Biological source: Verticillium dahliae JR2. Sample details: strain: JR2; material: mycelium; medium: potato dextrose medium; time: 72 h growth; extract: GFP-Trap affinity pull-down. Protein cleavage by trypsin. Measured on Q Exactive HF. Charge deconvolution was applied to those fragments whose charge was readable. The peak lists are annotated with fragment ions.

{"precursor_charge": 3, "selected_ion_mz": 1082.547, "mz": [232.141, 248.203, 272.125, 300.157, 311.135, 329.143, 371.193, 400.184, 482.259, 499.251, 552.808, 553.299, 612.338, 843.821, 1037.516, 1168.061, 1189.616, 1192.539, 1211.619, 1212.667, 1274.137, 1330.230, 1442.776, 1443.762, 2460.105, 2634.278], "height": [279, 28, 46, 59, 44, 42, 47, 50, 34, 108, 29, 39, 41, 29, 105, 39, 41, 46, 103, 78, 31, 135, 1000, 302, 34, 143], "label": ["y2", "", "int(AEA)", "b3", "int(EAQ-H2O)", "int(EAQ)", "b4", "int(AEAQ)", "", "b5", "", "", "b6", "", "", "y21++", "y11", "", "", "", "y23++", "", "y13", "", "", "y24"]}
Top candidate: VAEAQISLVFDGLTEDDPRPVVEAISFDGR (90%)
Modifications: none; Theoretical neutral mass: 3244.6252 Da; Cleavages seen: 9 of 29; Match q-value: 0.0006; Source protein: Uncharacterized protein (BJF96_g8607, A0A2J8CKR7); Species: Verticillium dahliae; Order not shown by the fragments: V1-E3, L8-V9, F10-D17, P18-R19, P20-D28, G29-R30